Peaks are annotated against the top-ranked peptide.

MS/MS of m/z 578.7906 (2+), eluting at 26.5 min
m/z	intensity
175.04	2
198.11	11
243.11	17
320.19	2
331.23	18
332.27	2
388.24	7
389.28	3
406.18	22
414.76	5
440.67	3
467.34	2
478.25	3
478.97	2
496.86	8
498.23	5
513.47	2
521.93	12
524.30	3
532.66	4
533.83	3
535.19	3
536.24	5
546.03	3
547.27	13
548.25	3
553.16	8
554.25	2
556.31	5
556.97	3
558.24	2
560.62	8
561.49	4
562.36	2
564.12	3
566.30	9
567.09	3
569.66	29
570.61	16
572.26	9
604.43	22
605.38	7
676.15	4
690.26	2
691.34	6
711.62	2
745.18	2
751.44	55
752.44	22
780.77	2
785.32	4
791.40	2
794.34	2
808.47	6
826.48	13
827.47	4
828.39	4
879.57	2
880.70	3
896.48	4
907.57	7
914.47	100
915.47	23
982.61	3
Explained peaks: y1 +R = 175.04; y3 +GV = 331.23; y5 +TD = 547.27; y6 +G = 604.43; y7 +F = 751.44; y8 +Y = 914.47; y9(2+) +K = 521.93; b2 +[+57.0215]-GK = 243.11; b3 +Y = 406.18; b7 = 826.48; b9 +GV = 982.61; y8-H2O = 896.48; b3-H2O = 388.24; b4-H2O = 535.19; b4-NH3 = 536.24; b7-H2O = 808.47; precursor-H2O(2+) = 569.66; y5 isotope = 548.25; y6 isotope = 605.38; y7 isotope = 752.44; b7 isotope = 827.47; y8 isotope = 915.47
Leading candidate: [+57.0215]-GKYFGTDGVR, probability 80%; alternatively GK[+57.0215]YFGTDGVR, probability 5%
Taxon: Staphylococcus aureus | Observed mass: 1155.567 Da

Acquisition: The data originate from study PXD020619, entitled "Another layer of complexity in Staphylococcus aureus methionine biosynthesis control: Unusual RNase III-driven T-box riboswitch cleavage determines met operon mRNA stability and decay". Sample species: Staphylococcus aureus subsp. aureus str. Newman. The protease here was trypsin. Ion dissociation was performed by CID. Expect fragment mass errors of up to 0.5 m/z.